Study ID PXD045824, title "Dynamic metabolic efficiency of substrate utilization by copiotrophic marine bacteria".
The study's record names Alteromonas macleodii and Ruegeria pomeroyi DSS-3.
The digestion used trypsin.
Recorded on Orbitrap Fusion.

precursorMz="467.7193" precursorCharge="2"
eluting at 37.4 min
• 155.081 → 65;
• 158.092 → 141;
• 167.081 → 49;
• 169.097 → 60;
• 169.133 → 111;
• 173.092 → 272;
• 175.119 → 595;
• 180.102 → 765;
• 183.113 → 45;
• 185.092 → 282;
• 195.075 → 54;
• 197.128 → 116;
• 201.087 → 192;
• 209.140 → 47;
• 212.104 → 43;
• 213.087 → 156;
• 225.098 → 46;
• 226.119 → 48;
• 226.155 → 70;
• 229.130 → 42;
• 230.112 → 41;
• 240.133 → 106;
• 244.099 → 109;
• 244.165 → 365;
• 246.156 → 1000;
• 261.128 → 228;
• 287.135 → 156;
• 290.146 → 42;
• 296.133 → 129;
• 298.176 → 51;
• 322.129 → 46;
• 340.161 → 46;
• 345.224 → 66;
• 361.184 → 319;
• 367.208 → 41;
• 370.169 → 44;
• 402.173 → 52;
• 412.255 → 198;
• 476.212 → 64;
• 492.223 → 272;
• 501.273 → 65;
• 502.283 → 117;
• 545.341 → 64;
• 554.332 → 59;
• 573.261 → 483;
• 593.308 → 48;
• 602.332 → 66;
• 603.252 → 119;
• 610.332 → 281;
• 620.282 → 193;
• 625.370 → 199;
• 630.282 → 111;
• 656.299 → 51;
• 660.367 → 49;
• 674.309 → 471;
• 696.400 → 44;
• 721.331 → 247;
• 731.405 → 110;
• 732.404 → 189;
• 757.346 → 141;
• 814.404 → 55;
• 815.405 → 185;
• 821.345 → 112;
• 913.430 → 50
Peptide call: IM[Oxidation]TPDDAR 99%
Elemental formula: C37H63N11O15S; Calculated mass: 933.4226 Da; Intensity explained: 40%; Backbone bonds with an ion: 7 of 7; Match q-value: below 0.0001; Protein match: Alanine--tRNA ligase (alaS, Q5LRU1); Location: 633-640; Organism: Ruegeria pomeroyi; Neutral mass: 933.424 Da; Residues the ladder does not order: none
Fragment ions:
158.09,y1-NH3
175.12,y1
197.13,b2-CH4SO
229.13,y2-NH3
246.16,y2
261.13,b2
287.14,y5(2+)
298.18,b3-CH4SO
361.18,y3
402.17,y7-H2O(2+)
476.21,y4
573.26,y5
656.30,y6-H2O
674.31,y6
757.35,y7-CH4SO
821.35,y7
Probably co-isolated: AEADTVVAR (2+, m/z 466.25): b2 201.09, y3 345.22, y5 545.34, y6 660.37, y7 731.41